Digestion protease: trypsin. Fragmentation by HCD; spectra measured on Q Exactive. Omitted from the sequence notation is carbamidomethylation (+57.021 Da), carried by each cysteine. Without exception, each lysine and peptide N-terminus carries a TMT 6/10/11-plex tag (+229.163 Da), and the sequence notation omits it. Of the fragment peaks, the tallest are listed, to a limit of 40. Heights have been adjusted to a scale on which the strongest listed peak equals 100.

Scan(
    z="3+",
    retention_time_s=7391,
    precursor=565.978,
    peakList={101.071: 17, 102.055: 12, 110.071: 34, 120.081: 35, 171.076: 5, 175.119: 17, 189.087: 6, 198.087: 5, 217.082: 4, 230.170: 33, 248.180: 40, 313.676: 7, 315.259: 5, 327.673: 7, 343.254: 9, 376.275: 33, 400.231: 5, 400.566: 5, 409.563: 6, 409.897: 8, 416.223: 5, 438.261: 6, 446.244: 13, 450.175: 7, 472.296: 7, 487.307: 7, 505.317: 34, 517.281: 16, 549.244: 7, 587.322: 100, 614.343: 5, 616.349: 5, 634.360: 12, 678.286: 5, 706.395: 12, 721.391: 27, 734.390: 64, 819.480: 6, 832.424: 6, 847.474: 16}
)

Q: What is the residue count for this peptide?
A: The peptide has 10 residues.

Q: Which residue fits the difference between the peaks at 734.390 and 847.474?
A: The gap is 113.084, which matches leucine or isoleucine (L/I), residue mass 113.084.

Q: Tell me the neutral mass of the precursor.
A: Multiplying (m/z − 1.00728) by 3 gives a neutral mass of 1694.912 Da.

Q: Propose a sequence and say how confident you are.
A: IEDFLQSEEK
ID confidence: 99%
Runners-up: none in contention

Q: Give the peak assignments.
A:
Q immonium 101.071
E immonium 102.055
F immonium 120.081
int(SE-CO) 189.087
int(SE) 217.082
whole tag 230.170
a1 315.259
b1 343.254
y1 376.275
y5-H2O^2 416.223
b2 472.296
y2-H2O 487.307
y2 505.317
b3 587.322
y3-H2O 616.349
y3 634.360
a4 706.395
y4 721.391
b4 734.390
a5 819.480
y5-NH3 832.424
b5 847.474